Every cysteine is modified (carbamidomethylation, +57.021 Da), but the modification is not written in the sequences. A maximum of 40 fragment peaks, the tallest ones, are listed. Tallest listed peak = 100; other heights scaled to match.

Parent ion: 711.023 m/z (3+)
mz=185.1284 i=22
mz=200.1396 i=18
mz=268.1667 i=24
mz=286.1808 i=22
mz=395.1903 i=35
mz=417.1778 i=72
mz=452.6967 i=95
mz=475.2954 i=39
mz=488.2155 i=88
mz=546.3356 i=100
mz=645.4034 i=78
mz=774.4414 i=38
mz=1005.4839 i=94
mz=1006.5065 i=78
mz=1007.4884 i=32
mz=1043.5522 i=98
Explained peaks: 475.2954 y4; 546.3356 y5 +A; 645.4034 y6 +V; 774.4414 y7 +E; 1043.5522 y10 +GPD; 417.1778 b8^2; 452.6967 b9^2 +A; 488.2155 b10^2 +A; 185.1284 internal AL; 268.1667 internal LGP
ID: ADTHDVHGAALGPDEVAATRK
Posterior probability: 0.90
Mods: none; Formula: C89H143N29O32; Bonds covered: 8 of 20; Precursor neutral mass: 2130.047 Da; Order not fixed by the main ion series: A1-G8, G12-D14, A18-K21

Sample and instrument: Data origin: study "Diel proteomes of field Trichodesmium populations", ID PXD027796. Sample conditions: organism: Trichodesmium; material: colonies of mixed morphology; setting: open ocean surface, subtropical Atlantic; extract: SDS protein extract, tryptic digest. The sample was digested using trypsin. MS/MS acquired on Q Exactive HF.